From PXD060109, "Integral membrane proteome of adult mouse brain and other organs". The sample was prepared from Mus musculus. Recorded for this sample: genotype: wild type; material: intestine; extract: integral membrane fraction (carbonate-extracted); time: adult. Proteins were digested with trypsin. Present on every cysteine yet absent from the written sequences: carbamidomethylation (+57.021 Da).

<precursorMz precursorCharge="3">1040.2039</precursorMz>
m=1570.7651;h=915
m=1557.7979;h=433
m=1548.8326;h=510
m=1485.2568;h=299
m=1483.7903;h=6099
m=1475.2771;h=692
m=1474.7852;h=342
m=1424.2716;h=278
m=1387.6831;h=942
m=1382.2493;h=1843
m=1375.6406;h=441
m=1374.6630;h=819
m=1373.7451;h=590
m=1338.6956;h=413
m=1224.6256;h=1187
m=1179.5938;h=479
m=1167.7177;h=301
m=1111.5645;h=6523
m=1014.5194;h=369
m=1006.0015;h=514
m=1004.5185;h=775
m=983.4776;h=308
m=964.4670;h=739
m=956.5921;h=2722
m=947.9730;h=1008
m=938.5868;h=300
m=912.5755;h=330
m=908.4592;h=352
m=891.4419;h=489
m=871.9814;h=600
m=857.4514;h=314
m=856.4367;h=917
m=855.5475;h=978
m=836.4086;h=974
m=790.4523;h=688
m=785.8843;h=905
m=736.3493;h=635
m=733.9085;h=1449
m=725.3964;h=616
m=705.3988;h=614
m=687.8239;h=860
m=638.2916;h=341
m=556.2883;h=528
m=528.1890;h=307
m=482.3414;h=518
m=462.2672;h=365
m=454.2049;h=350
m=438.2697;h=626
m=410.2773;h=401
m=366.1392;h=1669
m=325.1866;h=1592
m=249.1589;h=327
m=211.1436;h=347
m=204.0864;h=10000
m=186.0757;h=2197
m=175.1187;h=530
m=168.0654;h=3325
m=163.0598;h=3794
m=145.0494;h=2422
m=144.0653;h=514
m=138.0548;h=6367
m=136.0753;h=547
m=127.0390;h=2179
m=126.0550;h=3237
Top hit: IYDPNHSRYEVPVPLNIPSAPLSTPEGR, probability 0.90
PTMs: none
Molecular formula: C140H216N38O43
Precursor mass error: +0.5 ppm
Intensity explained: 21%
Bond coverage: 10 of 27
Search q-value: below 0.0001
Protein's organism: Mus musculus
Neutral mass: 3117.590 Da
Explained peaks:
136.0753	imm Y
175.1187	y1
249.1589	a2
325.1866	internal-PLN
438.2697	internal-PLNI
556.2883	y11(2+)
638.2916	b10(2+)
687.8239	b11(2+)
736.3493	b12(2+)
785.8843	b13(2+)
947.9730	b16(2+)
983.4776	b8
1004.5185	b17(2+)
1014.5194	y10
1111.5645	y11
1338.6956	y13
1548.8326	y15
1570.7651	b13